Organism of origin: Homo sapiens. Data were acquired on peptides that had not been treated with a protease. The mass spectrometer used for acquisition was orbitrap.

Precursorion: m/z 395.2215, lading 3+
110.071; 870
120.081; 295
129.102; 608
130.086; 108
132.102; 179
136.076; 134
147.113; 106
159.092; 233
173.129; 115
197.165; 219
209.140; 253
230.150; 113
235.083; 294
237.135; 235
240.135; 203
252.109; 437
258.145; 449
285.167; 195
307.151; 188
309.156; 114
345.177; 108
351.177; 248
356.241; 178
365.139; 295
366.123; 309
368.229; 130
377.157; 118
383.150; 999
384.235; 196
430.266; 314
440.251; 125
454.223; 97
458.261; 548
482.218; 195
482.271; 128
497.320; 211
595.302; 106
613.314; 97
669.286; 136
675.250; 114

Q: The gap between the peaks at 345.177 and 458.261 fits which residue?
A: Spacing 113.084 -> leucine or isoleucine (L/I), residue mass 113.084.

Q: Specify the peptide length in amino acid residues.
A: It contains 10 residues.

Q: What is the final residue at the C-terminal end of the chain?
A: The residue is leucine or isoleucine (L/I).

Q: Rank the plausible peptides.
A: KESLIMNHVL, probability 99%

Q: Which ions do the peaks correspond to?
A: 110.071 -> immonium H, 132.102 -> y1, 230.150 -> a2, 240.135 -> b2-18, 258.145 -> b2, 345.177 -> b3, 351.177 -> internal NHV, 368.229 -> y3, 383.150 -> internal MNH, 430.266 -> a4, 440.251 -> b4-18, 458.261 -> b4, 482.218 -> internal MNHV, 482.271 -> y4, 613.314 -> y5

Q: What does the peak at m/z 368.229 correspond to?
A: m/z 368.229 is assigned as y3, that is, the last 3 residues (HVL), charge 1+.

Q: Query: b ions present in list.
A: b2, b3 and b4.

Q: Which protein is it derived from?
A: Nebulin (NEB, P20929), residues 7548 to 7557.

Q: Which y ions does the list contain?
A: y1, y3, y4 and y5.